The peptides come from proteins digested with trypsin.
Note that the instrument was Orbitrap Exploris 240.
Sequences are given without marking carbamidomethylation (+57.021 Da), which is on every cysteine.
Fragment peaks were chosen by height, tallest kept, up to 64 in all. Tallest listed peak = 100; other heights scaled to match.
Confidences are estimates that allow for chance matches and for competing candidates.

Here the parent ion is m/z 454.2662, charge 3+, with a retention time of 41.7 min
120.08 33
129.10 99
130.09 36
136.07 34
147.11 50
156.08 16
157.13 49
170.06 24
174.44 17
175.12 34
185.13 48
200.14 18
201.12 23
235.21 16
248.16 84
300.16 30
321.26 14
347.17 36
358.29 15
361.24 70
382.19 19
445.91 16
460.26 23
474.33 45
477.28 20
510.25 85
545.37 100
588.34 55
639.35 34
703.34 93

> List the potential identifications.
KAM[+15.9949]LQDIAILTK
Est. probability: 0.99

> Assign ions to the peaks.
m/z 129.10: y1-H2O
m/z 130.09: y1-NH3
m/z 147.11: y1
m/z 157.13: internal IA-CO
m/z 185.13: internal IA
m/z 200.14: b2
m/z 248.16: y2
m/z 300.16: internal DIA
m/z 347.17: b3
m/z 361.24: y3
m/z 460.26: b4
m/z 474.33: y4
m/z 545.37: y5
m/z 639.35: b6-CH4SO
m/z 703.34: b6

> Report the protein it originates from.
Chaperonin GroEL (groEL, Q5ZXP3, Legionella pneumophila), residues 285 to 296.

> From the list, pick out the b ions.
b2, b3, b4 and b6.

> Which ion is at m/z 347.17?
At m/z 347.17: b3, corresponding to the first 3 residues (KAM), charge 1+.